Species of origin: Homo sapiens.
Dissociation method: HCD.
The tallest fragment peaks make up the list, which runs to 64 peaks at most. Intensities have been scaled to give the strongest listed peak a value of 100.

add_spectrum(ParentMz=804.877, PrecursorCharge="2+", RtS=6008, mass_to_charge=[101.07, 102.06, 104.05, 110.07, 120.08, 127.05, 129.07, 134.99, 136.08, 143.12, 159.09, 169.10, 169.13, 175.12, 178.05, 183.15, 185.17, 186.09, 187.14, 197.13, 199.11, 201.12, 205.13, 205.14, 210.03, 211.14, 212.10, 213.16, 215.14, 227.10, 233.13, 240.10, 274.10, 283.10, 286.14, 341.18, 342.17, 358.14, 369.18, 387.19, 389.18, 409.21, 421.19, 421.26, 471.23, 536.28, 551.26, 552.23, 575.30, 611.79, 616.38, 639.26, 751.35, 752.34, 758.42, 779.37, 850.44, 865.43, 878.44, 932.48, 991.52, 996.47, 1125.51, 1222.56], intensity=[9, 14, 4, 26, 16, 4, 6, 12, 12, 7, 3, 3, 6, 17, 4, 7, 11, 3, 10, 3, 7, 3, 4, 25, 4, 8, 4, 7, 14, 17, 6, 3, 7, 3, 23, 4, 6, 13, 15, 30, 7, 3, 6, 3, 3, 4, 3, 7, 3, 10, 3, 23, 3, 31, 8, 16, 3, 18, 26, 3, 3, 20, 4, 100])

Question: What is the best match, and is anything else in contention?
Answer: GDLTPEMILSMMDR (99%)

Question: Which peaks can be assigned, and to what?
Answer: 175.12 y1, 421.19 y3, 552.23 y4, 639.26 y5, 752.34 y6, 865.43 y7, 996.47 y8, 1125.51 y9, 1222.56 y10, 611.79 y10^2+, 286.14 b3, 387.19 b4, 369.18 b4-H2O, 187.14 internal-LT-CO, 197.13 internal-LT-H2O, 199.11 internal-TP, 201.12 internal-LS, 215.14 internal-LT, 227.10 internal-PE, 358.14 internal-PEM, 471.23 internal-PEMI, 102.06 imm(E), 104.05 imm(M)

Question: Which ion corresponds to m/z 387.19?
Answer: The peak at m/z 387.19 comes from b4, that is, the first 4 residues (GDLT), charge 1+.